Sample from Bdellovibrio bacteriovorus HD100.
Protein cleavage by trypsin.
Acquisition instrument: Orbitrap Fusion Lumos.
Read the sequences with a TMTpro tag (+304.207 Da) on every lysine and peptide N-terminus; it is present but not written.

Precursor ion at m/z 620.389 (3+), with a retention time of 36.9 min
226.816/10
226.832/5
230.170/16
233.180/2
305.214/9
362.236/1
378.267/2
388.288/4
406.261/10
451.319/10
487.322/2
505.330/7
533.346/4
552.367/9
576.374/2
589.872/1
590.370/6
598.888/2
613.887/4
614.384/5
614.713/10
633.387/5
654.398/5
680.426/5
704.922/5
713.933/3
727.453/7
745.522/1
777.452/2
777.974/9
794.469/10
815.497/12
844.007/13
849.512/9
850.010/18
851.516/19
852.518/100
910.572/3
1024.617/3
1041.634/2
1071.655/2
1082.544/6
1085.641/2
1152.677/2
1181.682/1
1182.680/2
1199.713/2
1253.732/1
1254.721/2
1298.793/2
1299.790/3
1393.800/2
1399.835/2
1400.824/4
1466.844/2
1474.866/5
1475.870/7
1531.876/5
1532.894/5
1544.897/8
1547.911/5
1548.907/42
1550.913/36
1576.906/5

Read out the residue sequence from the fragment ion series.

Precursor: m/z 620.389; charge: 3+; neutral mass: 1858.145 Da.

y ions in order from the C-terminus, measured from water plus a proton (19.018):
y1 451.319: +432.301 = K(+304.21)
y2 552.367: +101.048 = T
y3 680.426: +128.059 = Q
y4 794.469: +114.043 = N
Difference between MH+ and the last y ion: 1064.68 = an open gap

b-ion series, N-terminus onward, starting at 1.007 (a proton):
b1 406.261: +405.254 = T with the terminal +304.21
b2 505.330: +99.069 = V
b3 633.387: +128.057 = Q

The complement of y 794.469 lies 432.30 from b 633.387: K(+304.21)

The peptide TVQKNQTK is the match, with a theoretical mass of 1858.146 Da.

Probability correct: 99%
Assignments:
305.21: intact tag
378.27: a1
406.26: b1
451.32: y1
487.32: b2-H2O
505.33: b2
533.35: b4(2+)
552.37: y2
590.37: b5(2+)
613.89: y5(2+)
614.38: prec-H2O(3+)
614.71: prec-NH3(3+)
633.39: b3
654.40: b6(2+)
680.43: y3
704.92: b7(2+)
727.45: y7(2+)
794.47: y4